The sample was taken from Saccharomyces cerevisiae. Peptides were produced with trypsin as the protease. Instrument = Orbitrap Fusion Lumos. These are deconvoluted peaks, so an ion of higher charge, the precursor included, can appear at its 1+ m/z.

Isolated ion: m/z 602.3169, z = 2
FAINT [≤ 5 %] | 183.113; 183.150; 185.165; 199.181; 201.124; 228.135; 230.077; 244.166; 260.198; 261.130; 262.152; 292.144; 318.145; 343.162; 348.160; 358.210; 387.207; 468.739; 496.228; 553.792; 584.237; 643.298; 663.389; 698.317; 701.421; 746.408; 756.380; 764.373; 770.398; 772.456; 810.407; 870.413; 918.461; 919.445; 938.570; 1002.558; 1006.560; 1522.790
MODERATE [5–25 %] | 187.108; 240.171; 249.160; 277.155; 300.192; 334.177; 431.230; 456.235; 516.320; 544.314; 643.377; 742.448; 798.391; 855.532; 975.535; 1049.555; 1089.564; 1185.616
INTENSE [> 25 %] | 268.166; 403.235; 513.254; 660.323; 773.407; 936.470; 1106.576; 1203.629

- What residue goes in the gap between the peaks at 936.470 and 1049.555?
  The peaks are 113.085 apart, matching leucine or isoleucine (L/I) with residue mass 113.084.

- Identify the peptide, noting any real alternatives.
  PGLYLFGGHSR
Assignment confidence: 99%

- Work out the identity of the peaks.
  240.171 a3; 249.160 int LY-28; 262.152 y2; 268.166 b3; 277.155 int LY; 334.177 int GLY; 387.207 y7^2+; 403.235 a4; 431.230 b4; 456.235 y4; 468.739 y8^2+; 496.228 y5-17; 513.254 y5; 516.320 a5; 544.314 b5; 553.792 y10^2+; 643.298 y6-17; 660.323 y6; 756.380 y7-17; 773.407 y7; 918.461 y8-18; 919.445 y8-17; 936.470 y8; 1049.555 y9; 1106.576 y10; 1203.629 prec

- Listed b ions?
  b3, b4 and b5.

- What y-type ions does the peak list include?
  y2, y4, y5, y6, y7, y8, y9 and y10.

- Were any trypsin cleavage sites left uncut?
  It has none.